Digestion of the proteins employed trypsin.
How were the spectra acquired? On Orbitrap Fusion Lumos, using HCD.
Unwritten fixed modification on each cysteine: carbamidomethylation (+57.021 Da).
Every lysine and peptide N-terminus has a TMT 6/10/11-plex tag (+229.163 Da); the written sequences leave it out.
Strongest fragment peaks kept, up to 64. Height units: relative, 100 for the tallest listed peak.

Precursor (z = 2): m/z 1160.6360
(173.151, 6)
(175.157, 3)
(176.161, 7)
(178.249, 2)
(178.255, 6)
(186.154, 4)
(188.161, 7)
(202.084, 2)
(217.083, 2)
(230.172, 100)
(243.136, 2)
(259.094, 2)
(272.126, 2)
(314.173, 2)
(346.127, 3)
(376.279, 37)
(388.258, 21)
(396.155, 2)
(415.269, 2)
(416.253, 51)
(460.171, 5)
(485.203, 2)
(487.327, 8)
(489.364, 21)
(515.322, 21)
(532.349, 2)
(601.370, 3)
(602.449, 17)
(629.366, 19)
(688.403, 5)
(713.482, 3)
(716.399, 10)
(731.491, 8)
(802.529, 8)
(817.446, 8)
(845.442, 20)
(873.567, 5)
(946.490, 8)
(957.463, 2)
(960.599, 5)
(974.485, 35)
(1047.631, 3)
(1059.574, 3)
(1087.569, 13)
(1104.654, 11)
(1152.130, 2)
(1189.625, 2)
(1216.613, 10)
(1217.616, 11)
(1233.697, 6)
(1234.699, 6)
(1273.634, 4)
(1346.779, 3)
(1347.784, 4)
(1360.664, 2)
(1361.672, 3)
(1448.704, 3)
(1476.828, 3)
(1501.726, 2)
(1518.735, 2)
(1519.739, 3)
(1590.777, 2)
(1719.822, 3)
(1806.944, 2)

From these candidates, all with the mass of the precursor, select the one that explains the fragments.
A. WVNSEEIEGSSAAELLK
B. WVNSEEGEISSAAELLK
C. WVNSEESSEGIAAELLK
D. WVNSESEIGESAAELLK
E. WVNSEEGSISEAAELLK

A
Matched ions (b and y): 22 for A, 18 for B, 14 for C, 14 for D and 14 for E.

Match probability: 99%
Fragment annotation: 230.172 tag ion | 416.253 b1 | 376.279 y1 | 974.485 b6 | 489.364 y2 | 515.322 b2 | 388.258 a1 | 845.442 b5 | 629.366 b3 | 602.449 y3 | 1087.569 b7 | 1104.654 y9 | 1217.616 b8 13C | 1216.613 b8 | 716.399 b4 | 802.529 y5 | 946.490 a6 | 731.491 y4 | 817.446 a5 | 487.327 a2 | 1234.699 y10 13C | 1233.697 y10 | 688.403 a4 | 873.567 y6 | 960.599 y7 | 460.171 int(NSEE) | 1347.784 y11 13C | 1273.634 b9 | 1059.574 a7 | 1361.672 b10 13C | 601.370 a3 | 346.127 int(SEE) | 1047.631 y8 | 1519.739 b12 13C | 1346.779 y11 | 713.482 y4-H2O | 1360.664 b10 | 243.136 int(EI) | 1152.130 precursor-NH3++ | 217.083 int(SE) | 259.094 int(EE) | 202.084 int(NS) | 957.463 b6-NH3 | 1518.735 b12 | 314.173 int(AEL) | 272.126 int(AAE)